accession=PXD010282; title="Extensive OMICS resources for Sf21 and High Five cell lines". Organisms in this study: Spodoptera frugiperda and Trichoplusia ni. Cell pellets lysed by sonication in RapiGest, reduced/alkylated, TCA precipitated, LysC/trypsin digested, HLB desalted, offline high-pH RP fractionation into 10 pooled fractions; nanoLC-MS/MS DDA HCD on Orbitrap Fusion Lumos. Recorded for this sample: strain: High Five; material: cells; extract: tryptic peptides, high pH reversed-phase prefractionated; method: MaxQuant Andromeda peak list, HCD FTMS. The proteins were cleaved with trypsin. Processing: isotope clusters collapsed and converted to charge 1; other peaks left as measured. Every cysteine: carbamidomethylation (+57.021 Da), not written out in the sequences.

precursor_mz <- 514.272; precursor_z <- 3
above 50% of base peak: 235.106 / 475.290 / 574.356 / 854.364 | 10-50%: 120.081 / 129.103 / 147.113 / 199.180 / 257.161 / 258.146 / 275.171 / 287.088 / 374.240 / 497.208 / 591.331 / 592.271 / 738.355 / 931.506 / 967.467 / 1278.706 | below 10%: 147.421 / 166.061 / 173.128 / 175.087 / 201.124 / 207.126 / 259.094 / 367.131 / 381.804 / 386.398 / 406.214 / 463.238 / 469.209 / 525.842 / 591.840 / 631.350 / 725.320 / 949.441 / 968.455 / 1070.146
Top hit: DFPHIDEIVTVQK
Reliability: 0.99
Mods: none
Formula: C70H109N17O22
Monoisotopic mass: 1539.7933 Da
Protein match: Serine/threonine-protein kinase TOR (LOC113507625, A0A7E5X1F0)
Protein's organism: Trichoplusia ni
Neutral mass: 1539.794 Da
Matched peaks: imm F at 120.081, y1-H2O at 129.103, y1 at 147.113, internal VT-CO at 173.128, internal VT at 201.124, a2 at 235.106, y2-H2O at 257.161, y2-NH3 at 258.146, y2 at 275.171, y3 at 374.240, y4 at 475.290, b4 at 497.208, y5 at 574.356, y10^2 at 591.331, internal PHIDE at 592.271, y11-NH3^2 at 631.350, b6 at 725.320, b7 at 854.364, y8 at 931.506, b8-H2O at 949.441, b8 at 967.467, y11 at 1278.706